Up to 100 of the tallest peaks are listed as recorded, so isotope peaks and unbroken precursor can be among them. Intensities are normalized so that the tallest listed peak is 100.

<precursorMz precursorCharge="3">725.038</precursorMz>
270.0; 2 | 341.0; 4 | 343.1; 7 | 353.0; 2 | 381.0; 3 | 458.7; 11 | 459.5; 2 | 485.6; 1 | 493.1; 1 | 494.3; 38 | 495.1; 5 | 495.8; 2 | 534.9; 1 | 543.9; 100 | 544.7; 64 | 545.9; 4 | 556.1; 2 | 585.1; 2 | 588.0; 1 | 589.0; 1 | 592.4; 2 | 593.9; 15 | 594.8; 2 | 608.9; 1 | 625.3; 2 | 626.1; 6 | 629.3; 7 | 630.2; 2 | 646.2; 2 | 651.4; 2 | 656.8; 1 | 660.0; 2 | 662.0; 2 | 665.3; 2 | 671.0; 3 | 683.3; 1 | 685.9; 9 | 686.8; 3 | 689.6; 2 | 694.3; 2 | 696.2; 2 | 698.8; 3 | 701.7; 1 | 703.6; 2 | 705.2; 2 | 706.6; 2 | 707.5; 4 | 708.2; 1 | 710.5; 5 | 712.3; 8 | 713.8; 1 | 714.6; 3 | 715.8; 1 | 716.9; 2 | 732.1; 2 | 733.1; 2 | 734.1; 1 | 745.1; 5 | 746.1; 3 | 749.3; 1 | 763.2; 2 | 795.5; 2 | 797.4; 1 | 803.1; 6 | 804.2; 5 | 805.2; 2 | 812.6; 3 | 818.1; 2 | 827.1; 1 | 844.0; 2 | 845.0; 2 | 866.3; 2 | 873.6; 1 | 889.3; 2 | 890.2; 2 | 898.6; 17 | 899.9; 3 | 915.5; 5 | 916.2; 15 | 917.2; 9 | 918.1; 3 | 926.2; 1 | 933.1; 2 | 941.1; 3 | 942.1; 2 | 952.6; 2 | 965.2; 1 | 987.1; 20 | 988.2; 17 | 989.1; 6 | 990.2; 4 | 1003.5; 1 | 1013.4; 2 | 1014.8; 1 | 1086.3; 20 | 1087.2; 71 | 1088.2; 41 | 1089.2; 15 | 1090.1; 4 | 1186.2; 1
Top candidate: VDC[Carbamidomethyl]PLFAIAVPGDFN[Deamidated]GGVPVK 95%
Monoisotopic mass: 2172.0925 Da
Share of listed intensity explained: 54%
Measured neutral mass: 2172.092 Da
Fragment assignments:
mz,ion
343.1,y3
458.7,b8^2+
494.3,b9^2+
543.9,b10^2+ or y11^2+
593.9,y12^2+
629.3,y13^2+
671.0,y7
685.9,y14^2+
712.3,y15-18^2+
732.1,b6
803.1,b7
818.1,y8
899.9,y18^2+
987.1,b9
1086.3,b10
1087.2,y11
1088.2,y11 M+1

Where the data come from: Proteins were subjected to digestion with trypsin. Fragmentation technique: CID. Low-resolution MS/MS; allow 0.5 m/z on fragment masses.